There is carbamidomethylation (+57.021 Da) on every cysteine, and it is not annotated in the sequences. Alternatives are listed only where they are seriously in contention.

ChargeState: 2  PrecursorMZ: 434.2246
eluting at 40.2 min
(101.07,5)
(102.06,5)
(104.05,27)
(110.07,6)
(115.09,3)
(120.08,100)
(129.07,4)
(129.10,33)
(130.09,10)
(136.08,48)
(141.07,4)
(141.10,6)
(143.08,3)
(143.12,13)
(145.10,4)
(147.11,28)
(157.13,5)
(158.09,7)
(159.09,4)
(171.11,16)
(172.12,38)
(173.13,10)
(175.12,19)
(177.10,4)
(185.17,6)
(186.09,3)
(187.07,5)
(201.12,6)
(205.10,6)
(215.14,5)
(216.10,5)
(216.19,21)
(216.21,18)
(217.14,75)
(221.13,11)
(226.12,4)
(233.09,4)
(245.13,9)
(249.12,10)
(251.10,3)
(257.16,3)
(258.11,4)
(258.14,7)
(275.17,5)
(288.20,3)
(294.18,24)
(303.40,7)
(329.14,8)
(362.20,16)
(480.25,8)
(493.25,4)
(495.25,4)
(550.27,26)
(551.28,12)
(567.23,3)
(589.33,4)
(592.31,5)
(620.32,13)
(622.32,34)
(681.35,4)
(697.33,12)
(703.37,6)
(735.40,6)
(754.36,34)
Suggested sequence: LGFGMSQK (99%)
PTMs: none
Calculated monoisotopic mass: 866.4320 Da
Precursor neutral mass: 866.435 Da
Peptide ends: one end was not made by the enzyme
Stretches of unproven order: none
Peak assignments: 120.08 = imm F | 754.36 = y7 | 129.10 = y1-H2O | 147.11 = y1 | 104.05 = imm M | 550.27 = y5 | 362.20 = y3 | 171.11 = b2 | 143.12 = a2 | 697.33 = y6 | 130.09 = y1-NH3 | 258.14 = y2-NH3 | 101.07 = imm Q | 275.17 = y2 | 493.25 = y4 | 257.16 = y2-H2O

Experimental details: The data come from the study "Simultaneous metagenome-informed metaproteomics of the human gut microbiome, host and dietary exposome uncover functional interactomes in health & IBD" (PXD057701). Species listed for the study: Homo sapiens and Mus musculus. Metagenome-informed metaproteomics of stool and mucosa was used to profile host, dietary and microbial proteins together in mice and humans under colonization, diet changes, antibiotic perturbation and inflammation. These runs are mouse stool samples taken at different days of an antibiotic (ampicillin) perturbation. Digest: trypsin. Note that fragmentation was by HCD.